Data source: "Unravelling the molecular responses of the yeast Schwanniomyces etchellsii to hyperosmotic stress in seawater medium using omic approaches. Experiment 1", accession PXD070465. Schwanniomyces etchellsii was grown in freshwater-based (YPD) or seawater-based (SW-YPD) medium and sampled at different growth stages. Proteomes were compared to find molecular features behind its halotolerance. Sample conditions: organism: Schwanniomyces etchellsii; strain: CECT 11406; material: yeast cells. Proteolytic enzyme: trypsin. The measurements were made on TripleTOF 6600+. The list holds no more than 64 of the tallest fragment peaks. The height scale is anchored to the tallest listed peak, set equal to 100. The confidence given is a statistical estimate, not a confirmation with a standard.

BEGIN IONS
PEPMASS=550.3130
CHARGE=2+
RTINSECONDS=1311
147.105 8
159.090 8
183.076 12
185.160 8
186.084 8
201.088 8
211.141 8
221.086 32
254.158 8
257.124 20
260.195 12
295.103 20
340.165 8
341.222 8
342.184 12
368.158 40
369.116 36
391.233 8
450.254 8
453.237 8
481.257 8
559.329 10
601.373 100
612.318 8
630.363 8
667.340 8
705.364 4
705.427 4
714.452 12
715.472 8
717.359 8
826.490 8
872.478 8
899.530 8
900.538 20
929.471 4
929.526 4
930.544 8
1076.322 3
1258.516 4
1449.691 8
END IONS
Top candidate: EAGQIPIMLK (99%)
Error: +0.7 ppm
Matched intensity: 43%
Bonds covered: 5 of 9
Measured neutral mass: 1098.611 Da
Stretches of unproven order: E1-A2, G3-Q4, P6-I7, L9-K10
Explained peaks: 183.076 = b2-18, 201.088 = b2, 257.124 = int AGQ, 260.195 = y2, 342.184 = int PIM, 368.158 = b4-18, 391.233 = y3, 601.373 = y5, 714.452 = y6, 899.530 = y8